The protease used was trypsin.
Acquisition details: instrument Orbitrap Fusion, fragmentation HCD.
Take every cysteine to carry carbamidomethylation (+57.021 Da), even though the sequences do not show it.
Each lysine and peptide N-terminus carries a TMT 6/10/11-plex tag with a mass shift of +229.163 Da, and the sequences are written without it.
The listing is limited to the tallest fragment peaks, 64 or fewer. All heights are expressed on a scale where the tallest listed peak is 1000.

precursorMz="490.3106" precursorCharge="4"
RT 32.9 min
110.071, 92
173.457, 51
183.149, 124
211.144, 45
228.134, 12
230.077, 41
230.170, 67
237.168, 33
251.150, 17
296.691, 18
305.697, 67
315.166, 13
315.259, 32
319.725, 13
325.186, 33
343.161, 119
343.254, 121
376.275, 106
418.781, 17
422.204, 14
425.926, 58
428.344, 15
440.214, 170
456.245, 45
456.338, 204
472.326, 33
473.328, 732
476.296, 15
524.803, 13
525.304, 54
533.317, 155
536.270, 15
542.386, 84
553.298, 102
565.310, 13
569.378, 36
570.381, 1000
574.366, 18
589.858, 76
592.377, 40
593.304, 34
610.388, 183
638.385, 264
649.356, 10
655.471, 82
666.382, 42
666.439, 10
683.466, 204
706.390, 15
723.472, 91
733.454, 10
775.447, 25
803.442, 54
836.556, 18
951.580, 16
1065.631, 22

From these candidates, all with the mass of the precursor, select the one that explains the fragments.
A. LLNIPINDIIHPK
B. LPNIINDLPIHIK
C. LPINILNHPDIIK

Option A.

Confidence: 99%
Matched peaks: 110.07: Imm-H, 183.15: internal-IP-CO, 211.14: internal-IP, 228.13: internal-LN, 230.08: internal-ND, 230.17: whole tag, 237.17: y2^2, 251.15: internal-IH, 305.70: y3^2, 315.26: a1, 325.19: internal-NIP, 343.16: internal-IND, 343.25: b1, 376.28: y1, 418.78: y5^2, 425.93: y9^3, 428.34: a2, 440.21: internal-PIND, 456.25: internal-INDI, 456.34: b2, 473.33: y2, 476.30: y6^2, 524.80: y7-NH3^2, 533.32: y7^2, 542.39: a3, 553.30: internal-PINDI, 570.38: b3, 589.86: y8^2, 592.38: y3-H2O, 610.39: y3, 638.39: y9^2, 655.47: a4, 666.38: internal-PINDII, 666.44: b4-NH3, 683.47: b4, 723.47: y4, 836.56: y5, 951.58: y6, 1065.63: y7